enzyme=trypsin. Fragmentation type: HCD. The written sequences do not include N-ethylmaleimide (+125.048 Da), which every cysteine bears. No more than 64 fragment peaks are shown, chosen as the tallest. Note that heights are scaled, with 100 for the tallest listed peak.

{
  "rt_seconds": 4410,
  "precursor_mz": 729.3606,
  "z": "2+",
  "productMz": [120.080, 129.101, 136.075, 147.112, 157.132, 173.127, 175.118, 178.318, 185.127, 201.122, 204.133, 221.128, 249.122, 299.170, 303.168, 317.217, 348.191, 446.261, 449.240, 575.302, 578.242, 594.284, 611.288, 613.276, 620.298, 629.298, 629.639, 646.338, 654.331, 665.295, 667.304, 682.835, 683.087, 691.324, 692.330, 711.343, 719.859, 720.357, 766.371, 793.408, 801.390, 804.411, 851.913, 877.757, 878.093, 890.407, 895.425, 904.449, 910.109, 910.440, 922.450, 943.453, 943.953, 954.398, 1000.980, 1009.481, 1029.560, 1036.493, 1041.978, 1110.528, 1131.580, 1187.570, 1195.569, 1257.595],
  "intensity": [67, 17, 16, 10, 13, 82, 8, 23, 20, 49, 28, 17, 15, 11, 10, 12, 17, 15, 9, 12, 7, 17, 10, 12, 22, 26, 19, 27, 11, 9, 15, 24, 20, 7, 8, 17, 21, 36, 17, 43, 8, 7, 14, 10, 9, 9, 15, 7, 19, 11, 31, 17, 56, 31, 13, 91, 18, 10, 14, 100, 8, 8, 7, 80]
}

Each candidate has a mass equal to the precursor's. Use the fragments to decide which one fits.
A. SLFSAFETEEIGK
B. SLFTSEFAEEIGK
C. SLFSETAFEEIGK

Answer: B

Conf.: confident
Explained peaks: y1 (147.112), y2 (204.133), y3 (317.217), y4 (446.261), y5 (575.302), y6 (646.338), y7 (793.408), y8 (922.450), y9 (1009.481), y10 (1110.528), y11 (1257.595), y11^2 (629.298), b2 (201.122), b3 (348.191), b4 (449.240), y1-18 (129.101), y11-18^2 (620.298), a2 (173.127), prec-18^2 (720.357), int FT-28 (221.128), int FT (249.122), F immonium (120.080)